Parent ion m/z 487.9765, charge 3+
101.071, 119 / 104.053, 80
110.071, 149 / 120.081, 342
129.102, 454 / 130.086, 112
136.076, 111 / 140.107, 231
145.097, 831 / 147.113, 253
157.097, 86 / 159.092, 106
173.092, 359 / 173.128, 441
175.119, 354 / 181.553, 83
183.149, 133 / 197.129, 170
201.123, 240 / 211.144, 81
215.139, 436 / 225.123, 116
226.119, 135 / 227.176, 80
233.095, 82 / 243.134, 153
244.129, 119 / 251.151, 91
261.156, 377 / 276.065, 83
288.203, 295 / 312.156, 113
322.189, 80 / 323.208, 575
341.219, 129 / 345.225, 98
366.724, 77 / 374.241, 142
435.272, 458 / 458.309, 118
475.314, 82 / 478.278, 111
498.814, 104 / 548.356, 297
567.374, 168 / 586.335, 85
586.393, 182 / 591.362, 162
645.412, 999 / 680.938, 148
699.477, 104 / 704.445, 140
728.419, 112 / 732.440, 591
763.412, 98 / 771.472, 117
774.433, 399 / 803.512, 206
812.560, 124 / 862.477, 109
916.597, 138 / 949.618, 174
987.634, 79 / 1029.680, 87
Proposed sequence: TAGVK(+56.03)HLIVLINK (0.90)
PTMs: propionylation on K5
Formula: C68H120N18O17
Mass error: -0.1 ppm
Share of listed intensity explained: 36%
Cleavages seen: 10 of 12
Observed mass: 1460.908 Da
Fragment matches: 110.071 [imm H] | 129.102 [y1-18] | 130.086 [y1-17] | 145.097 [a2] | 147.113 [y1] | 173.092 [b2] | 244.129 [y2-17] | 261.156 [y2] | 341.219 [GVK(+56.03) internal] | 374.241 [y3] | 435.272 [K(+56.03)HL internal] | 475.314 [y8(2+)] | 478.278 [GVK(+56.03)H internal] | 548.356 [K(+56.03)HLI internal] | 567.374 [y9(2+)] | 586.393 [y5] | 680.938 [y12(2+)] | 699.477 [y6] | 812.560 [y7] | 949.618 [y8]

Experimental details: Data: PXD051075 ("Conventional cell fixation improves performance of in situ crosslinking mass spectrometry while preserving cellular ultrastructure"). The study's record names Escherichia coli and Homo sapiens. Protease for the digest: trypsin. Recorded with HCD fragmentation (instrument: Orbitrap Eclipse).